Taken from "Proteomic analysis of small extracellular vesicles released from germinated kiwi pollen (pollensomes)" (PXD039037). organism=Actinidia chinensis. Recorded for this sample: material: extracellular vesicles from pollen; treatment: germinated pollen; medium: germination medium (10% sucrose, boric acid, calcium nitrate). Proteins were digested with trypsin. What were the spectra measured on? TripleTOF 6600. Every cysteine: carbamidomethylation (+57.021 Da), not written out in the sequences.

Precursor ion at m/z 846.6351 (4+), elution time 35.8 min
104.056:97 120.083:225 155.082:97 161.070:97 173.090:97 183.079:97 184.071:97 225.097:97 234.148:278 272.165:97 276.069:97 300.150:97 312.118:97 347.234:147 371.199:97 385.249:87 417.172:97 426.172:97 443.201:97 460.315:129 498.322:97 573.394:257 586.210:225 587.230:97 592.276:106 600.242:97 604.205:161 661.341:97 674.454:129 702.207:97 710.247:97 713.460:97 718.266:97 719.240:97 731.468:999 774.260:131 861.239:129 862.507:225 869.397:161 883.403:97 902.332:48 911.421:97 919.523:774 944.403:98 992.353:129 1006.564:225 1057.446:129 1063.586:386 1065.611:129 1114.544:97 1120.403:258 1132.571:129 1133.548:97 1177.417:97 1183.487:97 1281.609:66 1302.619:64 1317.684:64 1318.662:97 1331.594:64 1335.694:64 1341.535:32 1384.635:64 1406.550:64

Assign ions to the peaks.
234.15 = y2 +SK; 347.23 = y3 +I; 460.32 = y4 +L; 573.39 = y5 +L; 674.45 = y6 +T; 731.47 = y7 +G; 862.51 = y8 +M; 919.52 = y9 +G; 1006.56 = y10 +S; 1063.59 = y11 +G; 1335.69 = y15; 1132.57 = y23++; 604.21 = b5; 719.24 = b6 +D; 992.35 = b8 +CL; 1120.40 = b9 +Q; 1177.42 = b10 +G; 713.46 = y7-H2O; 1317.68 = y15-H2O; 1318.66 = y15-NH3; 183.08 = b2-H2O; 312.12 = b3-H2O; 702.21 = b6-NH3; 861.24 = b7-H2O; 173.09 = a2; 225.10 = int HS; 120.08 = immonium F

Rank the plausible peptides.
EAENCDCLQGFQVCHSLGGGTGSGMGTLLISK
Reliability: 0.99

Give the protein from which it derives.
Tubulin beta chain (CEY00_Acc23558, A0A2R6PZJ6), residues 127 to 158 (not unique: other genes encoding it, 17).